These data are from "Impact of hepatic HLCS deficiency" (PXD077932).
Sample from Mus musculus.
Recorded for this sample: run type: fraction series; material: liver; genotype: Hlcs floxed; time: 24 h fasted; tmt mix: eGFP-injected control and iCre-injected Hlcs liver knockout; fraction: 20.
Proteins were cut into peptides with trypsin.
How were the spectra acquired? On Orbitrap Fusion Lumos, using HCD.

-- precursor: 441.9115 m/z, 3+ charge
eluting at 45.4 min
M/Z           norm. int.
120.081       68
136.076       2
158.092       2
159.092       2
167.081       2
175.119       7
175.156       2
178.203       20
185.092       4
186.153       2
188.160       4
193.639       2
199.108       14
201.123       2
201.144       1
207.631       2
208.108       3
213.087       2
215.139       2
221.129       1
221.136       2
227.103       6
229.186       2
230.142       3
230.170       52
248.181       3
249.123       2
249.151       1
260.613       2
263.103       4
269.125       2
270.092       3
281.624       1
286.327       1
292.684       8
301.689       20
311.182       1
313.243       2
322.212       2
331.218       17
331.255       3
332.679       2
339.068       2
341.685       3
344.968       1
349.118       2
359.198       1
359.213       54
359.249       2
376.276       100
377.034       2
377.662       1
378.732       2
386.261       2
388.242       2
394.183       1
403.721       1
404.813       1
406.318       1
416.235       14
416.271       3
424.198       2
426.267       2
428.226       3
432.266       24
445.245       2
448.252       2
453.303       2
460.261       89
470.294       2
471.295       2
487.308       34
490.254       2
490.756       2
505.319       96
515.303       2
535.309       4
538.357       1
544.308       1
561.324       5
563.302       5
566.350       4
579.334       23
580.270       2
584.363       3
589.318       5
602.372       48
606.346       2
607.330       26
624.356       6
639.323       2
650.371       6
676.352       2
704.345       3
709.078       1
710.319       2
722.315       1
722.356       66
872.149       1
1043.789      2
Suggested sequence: [+229.1629]-ETFDPEK[+229.1629]
Posterior probability: 0.95
Mods: a TMT 6/10/11-plex tag on the N-terminus and a TMT 6/10/11-plex tag on K7
Chemical formula: C54[13C]8H96N10[15N]2O19
Precursor mass error: +0.2 ppm
Explained intensity: 80%
Protein: Coatomer subunit alpha (Copa, Q8CIE6)
Protein's organism: Mus musculus
Neutral mass: 1322.713 Da
Residues whose order the peaks leave open: none
What each peak is:
mz,ion
376.276,y1
505.319,y2
602.372,y3
301.689,y3^2+
359.213,b1
460.261,b2
607.330,b3
722.356,b4
359.249,y1-NH3
487.308,y2-H2O
584.363,y3-H2O
292.684,y3-H2O^2+
589.318,b3-H2O
704.345,b4-H2O
331.218,a1
432.266,a2
579.334,a3
185.092,internal DP-CO
199.108,internal PE-CO
213.087,internal DP
221.129,internal TF-CO
227.103,internal PE
249.123,internal TF
263.103,internal FD
120.081,imm. F
230.170,cleaved tag